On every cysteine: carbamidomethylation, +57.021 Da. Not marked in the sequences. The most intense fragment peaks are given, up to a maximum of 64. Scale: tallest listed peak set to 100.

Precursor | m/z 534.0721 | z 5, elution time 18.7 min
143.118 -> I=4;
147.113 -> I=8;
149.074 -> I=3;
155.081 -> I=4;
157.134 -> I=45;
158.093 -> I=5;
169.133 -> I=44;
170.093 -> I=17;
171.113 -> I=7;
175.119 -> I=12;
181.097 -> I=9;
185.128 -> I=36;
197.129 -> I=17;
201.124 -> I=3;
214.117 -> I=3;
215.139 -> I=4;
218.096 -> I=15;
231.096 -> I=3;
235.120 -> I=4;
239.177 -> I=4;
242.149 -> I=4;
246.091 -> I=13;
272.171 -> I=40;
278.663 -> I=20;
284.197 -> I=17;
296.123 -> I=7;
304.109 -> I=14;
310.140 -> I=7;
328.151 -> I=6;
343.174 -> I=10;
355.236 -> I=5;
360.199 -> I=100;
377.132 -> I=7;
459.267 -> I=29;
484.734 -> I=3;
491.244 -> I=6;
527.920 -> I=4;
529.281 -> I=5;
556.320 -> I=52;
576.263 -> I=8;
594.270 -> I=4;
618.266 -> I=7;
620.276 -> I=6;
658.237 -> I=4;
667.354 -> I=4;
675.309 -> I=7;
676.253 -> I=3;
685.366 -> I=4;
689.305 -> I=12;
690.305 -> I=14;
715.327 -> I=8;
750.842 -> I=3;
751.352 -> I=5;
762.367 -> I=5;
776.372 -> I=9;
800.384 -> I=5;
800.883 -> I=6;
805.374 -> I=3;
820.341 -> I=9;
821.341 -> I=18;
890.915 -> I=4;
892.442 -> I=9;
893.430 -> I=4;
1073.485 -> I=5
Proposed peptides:
  ALVAPHVNNHHNHQVDPTEPVGGAR - 0.90
Chemical formula: C114H176N40O35; Monoisotopic mass: 2665.3222 Da; Cleavages seen: 9 of 24; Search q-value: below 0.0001; Species: Bos taurus; Residues the ladder does not order: A1-L2, P5-D16, P17-T18, G22-A24
Interpreted peaks:
int(VA-CO) 143.118
a2 157.134
y1-NH3 158.093
int(PV-CO) 169.133
int(VA) 171.113
y1 175.119
b2 185.128
int(PV) 197.129
int(VN) 214.117
int(TE) 231.096
int(PH) 235.120
y6 2+ 278.663
b3 284.197
int(PTE-H2O) 310.140
int(PTE) 328.151
y4-NH3 343.174
b4 355.236
y4 360.199
y5 459.267
y6 556.320
y7-H2O 667.354
y7 685.366
b16 2+ 892.442
Probable co-eluting peptide: NMMAACDPR (2+, m/z 533.22): b2 246.091, y2 272.171, b3 377.132, y5 618.266, y6 689.305, y7 820.341

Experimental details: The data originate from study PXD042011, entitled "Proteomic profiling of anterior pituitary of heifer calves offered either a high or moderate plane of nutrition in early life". The specimen is from Bos taurus. The proteins were cleaved with trypsin. Fragmentation: HCD; instrument: Q Exactive HF.